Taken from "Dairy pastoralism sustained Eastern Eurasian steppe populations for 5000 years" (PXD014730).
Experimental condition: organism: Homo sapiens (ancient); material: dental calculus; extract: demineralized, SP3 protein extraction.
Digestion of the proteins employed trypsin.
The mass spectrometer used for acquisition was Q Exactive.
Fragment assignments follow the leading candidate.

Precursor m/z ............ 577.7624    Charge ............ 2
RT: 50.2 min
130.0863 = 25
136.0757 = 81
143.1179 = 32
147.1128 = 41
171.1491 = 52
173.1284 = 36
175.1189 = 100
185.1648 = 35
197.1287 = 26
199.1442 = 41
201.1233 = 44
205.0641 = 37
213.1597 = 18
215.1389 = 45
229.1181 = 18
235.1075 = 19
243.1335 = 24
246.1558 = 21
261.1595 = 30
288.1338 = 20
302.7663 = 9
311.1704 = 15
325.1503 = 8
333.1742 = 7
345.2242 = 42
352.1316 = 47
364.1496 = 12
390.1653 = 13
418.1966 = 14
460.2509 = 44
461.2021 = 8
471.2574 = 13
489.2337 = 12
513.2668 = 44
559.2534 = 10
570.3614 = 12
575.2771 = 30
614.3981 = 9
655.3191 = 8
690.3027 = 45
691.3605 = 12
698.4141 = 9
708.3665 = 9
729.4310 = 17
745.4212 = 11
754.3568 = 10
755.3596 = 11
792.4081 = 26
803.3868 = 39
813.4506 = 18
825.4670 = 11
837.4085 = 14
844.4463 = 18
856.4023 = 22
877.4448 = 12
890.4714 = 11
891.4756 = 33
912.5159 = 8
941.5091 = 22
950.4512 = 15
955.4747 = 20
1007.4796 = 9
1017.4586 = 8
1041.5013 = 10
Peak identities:
- 175.12: y1
- 345.22: y3
- 460.25: y4
- 575.28: y5
- 690.30: y6
- 803.39: y7
- 950.45: y8
- 1007.48: y9
- 205.06: b2
- 352.13: b3
- 288.13: b3-CH4SO
Candidate sequences:
1) M[Oxidation]GFIDDDGLR (confident)
Modified residues: oxidation on M1; Formula: C48H75N13O18S; Error: +2.5 ppm; Explained intensity: 28%; Cleavages seen: 8 of 9; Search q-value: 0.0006; Order not fixed by the main ion series: G8-L9